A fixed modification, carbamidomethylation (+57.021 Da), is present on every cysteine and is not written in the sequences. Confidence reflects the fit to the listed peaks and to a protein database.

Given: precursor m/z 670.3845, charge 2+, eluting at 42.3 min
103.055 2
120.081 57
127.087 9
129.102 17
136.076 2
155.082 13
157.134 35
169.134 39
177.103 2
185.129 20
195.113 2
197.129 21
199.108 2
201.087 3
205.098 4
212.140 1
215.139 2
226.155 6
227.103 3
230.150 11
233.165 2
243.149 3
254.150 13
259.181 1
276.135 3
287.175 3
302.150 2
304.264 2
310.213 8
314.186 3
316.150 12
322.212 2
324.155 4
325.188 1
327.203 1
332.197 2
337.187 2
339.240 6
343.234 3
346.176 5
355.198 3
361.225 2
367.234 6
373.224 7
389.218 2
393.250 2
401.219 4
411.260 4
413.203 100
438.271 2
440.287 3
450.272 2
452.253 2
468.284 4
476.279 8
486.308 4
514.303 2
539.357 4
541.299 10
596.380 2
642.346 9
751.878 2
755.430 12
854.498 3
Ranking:
1. ALFGPVITKPPEA: 99%
Modifications: none; Molecular formula: C64H102N14O17; Bonds covered: 9 of 12
Fragment annotation:
imm. F: 120.08
internal GP-CO: 127.09
internal GP: 155.08
a2: 157.13
internal PV-CO: 169.13
internal FG-CO: 177.10
b2: 185.13
internal PP: 195.11
internal PV: 197.13
internal PE-CO: 199.11
y2-H2O: 201.09
internal FG: 205.10
internal TK-H2O: 212.14
internal IT: 215.14
internal KP: 226.16
internal PE: 227.10
internal TK: 230.15
internal GPV: 254.15
internal FGP: 302.15
internal PVI: 310.21
b3-H2O: 314.19
y3: 316.15
internal PPE: 324.16
internal TKP: 327.20
b3: 332.20
internal ITK: 343.23
a4: 361.23
internal GPVI: 367.23
b4: 389.22
internal FGPV: 401.22
internal PVIT: 411.26
y4: 413.20
internal ITKP: 440.29
internal KPPE: 452.25
y9++: 476.28
internal PVITK: 539.36
y5: 541.30
y6: 642.35
y7: 755.43
y8: 854.50

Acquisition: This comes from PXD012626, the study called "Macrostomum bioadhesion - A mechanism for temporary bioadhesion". The sample material stems from Macrostomum lignano. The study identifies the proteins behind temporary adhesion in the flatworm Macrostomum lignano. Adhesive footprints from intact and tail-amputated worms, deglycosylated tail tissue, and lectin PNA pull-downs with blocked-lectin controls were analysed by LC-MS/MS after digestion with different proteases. For digestion, trypsin was used. Mass spectrometer: Q Exactive. Fragmentation method: HCD.